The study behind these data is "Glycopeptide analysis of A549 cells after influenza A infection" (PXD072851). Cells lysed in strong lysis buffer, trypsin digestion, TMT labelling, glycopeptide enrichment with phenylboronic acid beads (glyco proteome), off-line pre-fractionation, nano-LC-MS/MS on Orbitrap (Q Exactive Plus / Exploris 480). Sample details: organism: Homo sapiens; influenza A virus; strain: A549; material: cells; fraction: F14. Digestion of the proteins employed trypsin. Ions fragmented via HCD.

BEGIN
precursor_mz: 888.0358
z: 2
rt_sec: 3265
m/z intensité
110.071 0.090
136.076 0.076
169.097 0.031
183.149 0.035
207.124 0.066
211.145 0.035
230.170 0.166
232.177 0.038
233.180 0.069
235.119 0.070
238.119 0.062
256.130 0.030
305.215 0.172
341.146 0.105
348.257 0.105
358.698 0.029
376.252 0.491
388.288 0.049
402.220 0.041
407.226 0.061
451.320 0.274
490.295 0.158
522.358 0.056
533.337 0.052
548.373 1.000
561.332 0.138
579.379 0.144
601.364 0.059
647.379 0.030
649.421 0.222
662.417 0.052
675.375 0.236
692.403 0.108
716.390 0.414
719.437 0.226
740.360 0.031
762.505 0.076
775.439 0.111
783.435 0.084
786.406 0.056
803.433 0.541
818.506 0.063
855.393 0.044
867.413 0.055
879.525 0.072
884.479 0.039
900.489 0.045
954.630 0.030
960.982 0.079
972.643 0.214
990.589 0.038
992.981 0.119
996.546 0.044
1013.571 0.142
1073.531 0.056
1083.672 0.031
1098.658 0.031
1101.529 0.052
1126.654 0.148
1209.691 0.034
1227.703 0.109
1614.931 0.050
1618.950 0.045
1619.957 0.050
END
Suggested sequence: [+304.2071]-ANANQPLLTPK[+304.2071] - firm, 99%
Modifications: a TMTpro tag on the N-terminus and a TMTpro tag on K11
Molecular formula: C67[13C]14H137N17[15N]4O22
Calculated monoisotopic mass: 1774.0598 Da
Intensity explained: 62%
Bond coverage: 10 of 10
Protein match: E3 ubiquitin-protein ligase Jade-2 (JADE2, Q9NQC1)
Observed mass: 1774.057 Da
Order not shown by the fragments: none
Fragment annotation: 548.373 y2, 803.433 b5, 376.252 b1, 451.320 y1, 675.375 b4, 649.421 y3, 972.643 y6, 305.215 tag ion, 490.295 b2, 1126.654 b8, 1013.571 b7, 561.332 b3, 775.439 a5, 1227.703 b9, 348.257 a1, 762.505 y4, 879.525 prec-NH3²⁺, 786.406 b5-NH3, 533.337 a3, 900.489 b6, 996.546 b7-NH3, 183.149 internal PL-CO, 211.145 internal PL, 1209.691 b9-H2O, 1098.658 a8, 1083.672 y7-NH3, 647.379 a4, 954.630 y6-H2O